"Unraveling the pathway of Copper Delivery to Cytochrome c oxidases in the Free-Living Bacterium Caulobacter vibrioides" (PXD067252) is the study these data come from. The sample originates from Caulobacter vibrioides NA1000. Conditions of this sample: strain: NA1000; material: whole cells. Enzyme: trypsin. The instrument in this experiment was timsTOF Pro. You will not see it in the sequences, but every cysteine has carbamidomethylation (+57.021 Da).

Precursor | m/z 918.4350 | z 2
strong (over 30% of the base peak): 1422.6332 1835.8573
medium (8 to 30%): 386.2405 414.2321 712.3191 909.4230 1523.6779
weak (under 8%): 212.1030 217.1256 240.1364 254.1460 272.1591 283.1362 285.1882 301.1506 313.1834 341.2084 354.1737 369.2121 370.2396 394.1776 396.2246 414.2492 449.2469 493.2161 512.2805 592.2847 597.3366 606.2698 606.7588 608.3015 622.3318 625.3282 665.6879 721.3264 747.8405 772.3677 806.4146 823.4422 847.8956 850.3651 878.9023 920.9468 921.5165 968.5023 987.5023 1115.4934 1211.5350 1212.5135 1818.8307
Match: AAGITPNPTYEEVCTGR [99%]
Modifications: only the fixed ones | Elemental formula: C77H122N22O28S | Error: +1.9 ppm | Matched intensity: 82% | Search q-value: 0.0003 | From protein: Peptide methionine sulfoxide reductase MsrA 1 (msrA1, Q9A9I6) | Protein's organism: Caulobacter vibrioides | Neutral mass: 1834.855 Da | Cleavage: one end was not made by the enzyme
Assignments: parent 1835.8573; y12 1422.6332; y13 1523.6779; b5 414.2321; parent-H2O++ 909.4230; a5 386.2405; b5-H2O 396.2246; y6 721.3264; y4 493.2161; y10 1211.5350; y7 850.3651; b7 625.3282; y10++ 606.2698; b4 313.1834; internal GIT 272.1591; b9-NH3 806.4146; y5 592.2847; internal PN 212.1030; a7 597.3366; internal GITP 369.2121; b9 823.4422; b7-NH3 608.3015